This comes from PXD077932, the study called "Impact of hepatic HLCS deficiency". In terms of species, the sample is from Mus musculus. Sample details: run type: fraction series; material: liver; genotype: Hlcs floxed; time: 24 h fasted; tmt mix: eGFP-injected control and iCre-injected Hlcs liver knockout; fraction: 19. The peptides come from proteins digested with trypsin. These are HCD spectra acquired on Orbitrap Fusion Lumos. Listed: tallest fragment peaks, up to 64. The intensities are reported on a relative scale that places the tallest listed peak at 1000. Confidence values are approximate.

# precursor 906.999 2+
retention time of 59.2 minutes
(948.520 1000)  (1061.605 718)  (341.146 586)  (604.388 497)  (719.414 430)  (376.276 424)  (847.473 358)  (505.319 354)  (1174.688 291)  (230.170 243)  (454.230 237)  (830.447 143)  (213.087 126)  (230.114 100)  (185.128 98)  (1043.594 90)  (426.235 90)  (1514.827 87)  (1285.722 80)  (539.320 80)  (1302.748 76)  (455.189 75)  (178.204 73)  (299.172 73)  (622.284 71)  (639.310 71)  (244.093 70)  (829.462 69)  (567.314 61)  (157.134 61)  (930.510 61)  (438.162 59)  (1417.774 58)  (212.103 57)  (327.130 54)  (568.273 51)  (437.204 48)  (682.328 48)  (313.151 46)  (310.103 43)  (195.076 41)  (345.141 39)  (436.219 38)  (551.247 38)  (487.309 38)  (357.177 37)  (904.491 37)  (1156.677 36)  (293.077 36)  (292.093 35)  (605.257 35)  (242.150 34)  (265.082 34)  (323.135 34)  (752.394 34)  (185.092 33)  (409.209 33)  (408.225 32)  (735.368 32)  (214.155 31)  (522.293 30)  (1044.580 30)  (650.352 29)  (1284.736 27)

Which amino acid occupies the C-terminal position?
K, that is, lysine.

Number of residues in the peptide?
14 residues in total.

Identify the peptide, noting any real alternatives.
IANPDQLLTQDVEK(+229.16) 99%

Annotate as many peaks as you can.
y6 = 948.52; y7 = 1061.61; int PDQ = 341.15; y3 = 604.39; y4 = 719.41; y1 = 376.28; y5 = 847.47; y2 = 505.32; y8 = 1174.69; cleaved tag = 230.17; int PDQL = 454.23; y5-NH3 = 830.45; int PD = 213.09; int TQ = 230.11; b2 = 185.13; y7-H2O = 1043.59; y11 = 1514.83; y9-NH3 = 1285.72; y9 = 1302.75; int NPDQ = 455.19; b3 = 299.17; b6-NH3 = 622.28; b6 = 639.31; int DQ = 244.09; y5-H2O = 829.46; int PDQLL = 567.31; a2 = 157.13; y6-H2O = 930.51; y10 = 1417.77; int NP = 212.10; int NPD = 327.13; int TQD = 345.14; y2-H2O = 487.31; int DQL = 357.18; y8-H2O = 1156.68; int QL = 242.15; b7 = 752.39; int PD-CO = 185.09; b7-NH3 = 735.37; int QL-CO = 214.16; y7-NH3 = 1044.58; y9-H2O = 1284.74

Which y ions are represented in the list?
y1, y2, y3, y4, y5, y6, y7, y8, y9, y10 and y11.

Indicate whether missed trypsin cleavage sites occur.
No site was missed.